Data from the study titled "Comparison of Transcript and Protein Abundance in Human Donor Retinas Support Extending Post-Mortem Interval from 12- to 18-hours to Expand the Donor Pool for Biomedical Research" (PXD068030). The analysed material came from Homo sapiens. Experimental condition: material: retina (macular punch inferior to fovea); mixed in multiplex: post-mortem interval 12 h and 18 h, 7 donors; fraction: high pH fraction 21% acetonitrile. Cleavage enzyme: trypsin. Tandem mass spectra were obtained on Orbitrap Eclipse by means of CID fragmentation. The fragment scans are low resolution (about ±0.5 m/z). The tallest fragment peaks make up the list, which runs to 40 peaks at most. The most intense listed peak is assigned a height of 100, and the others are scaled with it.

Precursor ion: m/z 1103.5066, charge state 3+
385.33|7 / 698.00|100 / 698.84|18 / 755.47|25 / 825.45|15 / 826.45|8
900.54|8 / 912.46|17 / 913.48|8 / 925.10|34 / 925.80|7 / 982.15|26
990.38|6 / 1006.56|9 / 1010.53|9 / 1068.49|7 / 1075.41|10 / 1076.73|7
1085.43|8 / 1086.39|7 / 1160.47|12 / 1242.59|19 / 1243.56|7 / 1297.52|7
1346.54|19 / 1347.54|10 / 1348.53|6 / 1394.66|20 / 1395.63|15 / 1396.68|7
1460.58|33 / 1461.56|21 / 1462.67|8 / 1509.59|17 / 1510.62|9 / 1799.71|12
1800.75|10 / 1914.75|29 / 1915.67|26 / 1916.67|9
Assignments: 385.33 = y3; 825.45 = y7; 912.46 = y8; 1297.52 = y11; 1394.66 = y12; 698.00 = y12^2+; 1509.59 = y13; 755.47 = y13^2+; 925.10 = y16^2+; 982.15 = y17^2+; 1075.41 = y18^2+; 1160.47 = b7; 1346.54 = b8; 1460.58 = b9; 1799.71 = b12; 900.54 = b12^2+; 1914.75 = b13; 1006.56 = b14^2+; 1242.59 = b18^2+; 826.45 = y7 M+1; 913.48 = y8 M+1; 1395.63 = y12 M+1; 1461.56 = b9 M+1; 1510.62 = y13 M+1; 1800.75 = b12 M+1; 1915.67 = b13 M+1
Best match: [TMTpro]-GMC[Carbamidomethyl]EQSYWNPLEDPPC[Carbamidomethyl]QSPLDDPLR, 90%
Elemental formula: C136[13C]7H215N35[15N]2O47S3
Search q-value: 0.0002
From protein: Tetratricopeptide repeat protein 7B (TTC7B, Q86TV6)
Position in protein: 272-296
Residues whose order the peaks leave open: G1-Y7, P10-E12, P15-Q17, P19-D22, P23-R25